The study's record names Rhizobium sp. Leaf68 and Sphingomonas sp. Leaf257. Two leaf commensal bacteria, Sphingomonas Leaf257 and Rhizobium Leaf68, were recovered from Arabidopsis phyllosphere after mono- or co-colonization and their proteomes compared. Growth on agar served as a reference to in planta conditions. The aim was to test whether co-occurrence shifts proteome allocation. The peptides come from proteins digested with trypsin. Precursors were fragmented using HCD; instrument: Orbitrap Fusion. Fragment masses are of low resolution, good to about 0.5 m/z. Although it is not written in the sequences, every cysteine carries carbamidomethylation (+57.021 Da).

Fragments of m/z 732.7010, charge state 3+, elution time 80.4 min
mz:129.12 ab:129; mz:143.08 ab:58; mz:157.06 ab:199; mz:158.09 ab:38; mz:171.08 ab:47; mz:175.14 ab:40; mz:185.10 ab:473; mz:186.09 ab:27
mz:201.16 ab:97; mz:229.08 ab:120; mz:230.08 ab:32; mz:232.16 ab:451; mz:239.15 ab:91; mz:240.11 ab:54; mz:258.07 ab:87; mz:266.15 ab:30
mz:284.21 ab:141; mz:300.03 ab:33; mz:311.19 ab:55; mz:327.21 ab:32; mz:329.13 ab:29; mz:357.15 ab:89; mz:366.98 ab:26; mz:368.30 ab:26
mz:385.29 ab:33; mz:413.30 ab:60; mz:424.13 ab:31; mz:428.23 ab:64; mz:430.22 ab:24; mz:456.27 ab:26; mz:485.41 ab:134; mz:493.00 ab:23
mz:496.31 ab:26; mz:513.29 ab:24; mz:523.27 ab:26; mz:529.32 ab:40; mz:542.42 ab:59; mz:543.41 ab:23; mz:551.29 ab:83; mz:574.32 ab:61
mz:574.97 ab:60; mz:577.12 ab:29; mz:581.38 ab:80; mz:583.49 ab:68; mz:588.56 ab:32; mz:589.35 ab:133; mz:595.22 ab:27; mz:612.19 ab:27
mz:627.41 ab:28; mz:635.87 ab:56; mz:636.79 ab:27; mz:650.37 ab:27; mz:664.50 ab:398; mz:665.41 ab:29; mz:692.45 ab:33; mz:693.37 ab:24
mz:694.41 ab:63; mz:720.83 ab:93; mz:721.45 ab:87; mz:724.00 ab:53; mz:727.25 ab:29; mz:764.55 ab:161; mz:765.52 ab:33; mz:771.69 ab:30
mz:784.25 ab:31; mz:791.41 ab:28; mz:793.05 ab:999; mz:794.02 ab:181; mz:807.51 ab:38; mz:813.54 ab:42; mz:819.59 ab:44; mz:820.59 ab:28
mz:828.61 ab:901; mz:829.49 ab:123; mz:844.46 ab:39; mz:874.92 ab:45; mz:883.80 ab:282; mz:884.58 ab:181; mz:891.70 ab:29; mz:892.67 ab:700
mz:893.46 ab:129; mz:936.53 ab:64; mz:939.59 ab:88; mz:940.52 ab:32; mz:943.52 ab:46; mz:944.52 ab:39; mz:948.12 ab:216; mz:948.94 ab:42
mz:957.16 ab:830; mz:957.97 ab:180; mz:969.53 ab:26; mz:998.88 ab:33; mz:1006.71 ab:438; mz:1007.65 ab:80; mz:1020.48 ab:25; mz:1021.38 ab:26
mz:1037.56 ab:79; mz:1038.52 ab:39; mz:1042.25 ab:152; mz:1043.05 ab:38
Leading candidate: LAVEQAGSIGWDRYVGFDGR, 99%
Mods: none | Formula: C98H146N28O30 | Calculated monoisotopic mass: 2195.0760 Da | Precursor mass error: +2.4 ppm | Matched intensity: 59% | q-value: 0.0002 | Residues the ladder does not order: G10-D12, G16-D18
Fragment ions:
175.14  y1
232.16  y2
551.29  y5
650.37  y6
813.54  y7
969.53  y8
485.41  y8 2+
664.50  y11 2+
720.83  y12 2+
764.55  y13 2+
793.05  y14 2+
828.61  y15 2+
892.67  y16 2+
957.16  y17 2+
1006.71  y18 2+
1042.25  y19 2+
185.10  b2
284.21  b3
413.30  b4
948.12  y17-H2O 2+
157.06  a2 or y1-H2O